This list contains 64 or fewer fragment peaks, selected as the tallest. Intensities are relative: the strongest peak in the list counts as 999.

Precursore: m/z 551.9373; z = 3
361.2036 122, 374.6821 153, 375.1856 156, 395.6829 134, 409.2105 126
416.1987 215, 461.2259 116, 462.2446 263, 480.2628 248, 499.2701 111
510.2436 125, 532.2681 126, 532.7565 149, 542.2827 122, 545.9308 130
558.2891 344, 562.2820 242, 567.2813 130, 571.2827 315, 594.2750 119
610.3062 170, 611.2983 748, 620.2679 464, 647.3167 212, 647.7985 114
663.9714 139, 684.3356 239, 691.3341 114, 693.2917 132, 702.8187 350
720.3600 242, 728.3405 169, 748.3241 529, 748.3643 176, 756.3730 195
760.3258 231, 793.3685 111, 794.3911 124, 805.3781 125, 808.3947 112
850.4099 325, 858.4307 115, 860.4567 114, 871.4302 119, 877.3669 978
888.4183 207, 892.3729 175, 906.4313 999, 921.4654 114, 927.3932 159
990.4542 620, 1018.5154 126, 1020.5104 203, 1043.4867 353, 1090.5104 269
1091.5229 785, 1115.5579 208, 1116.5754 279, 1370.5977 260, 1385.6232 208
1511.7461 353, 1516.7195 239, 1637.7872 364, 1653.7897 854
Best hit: HLQTMHGTTTHFDK
Assignment confidence: almost certain, 99%
Modified residues: none | Chemical formula: C71H108N22O22S | Error: +10.4 ppm | Matched intensity: 40% | Bonds covered: 8 of 13 | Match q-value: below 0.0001 | Taxon: Homo sapiens | Precursor neutral mass: 1652.790 Da
Peak assignments: 906.4313 is b8, 1653.7897 is precursor, 611.2983 is b5, 990.4542 is b9-NH3, 1043.4867 is y9, 1090.5104 is b10-H2O, 462.2446 is b4-H2O, 480.2628 is b4, 720.3600 is a6, 1516.7195 is y13, 416.1987 is y7-H2O^2+, 647.3167 is y5, 1385.6232 is y12-H2O, 888.4183 is b8-H2O, 748.3643 is b6, 374.6821 is b6^2+, 545.9308 is precursor-H2O^3+, 409.2105 is y3, 805.3781 is b7, 361.2036 is b3-H2O, 594.2750 is b5-NH3

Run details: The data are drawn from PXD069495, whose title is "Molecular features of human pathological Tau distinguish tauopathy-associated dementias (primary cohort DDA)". Organism(s): Homo sapiens. Sample conditions: material: cerebral cortex; clinical group: chronic traumatic encephalopathy; extract: sarkosyl-insoluble fraction. Peptides were generated by digestion with trypsin. Instrument | timsTOF Pro.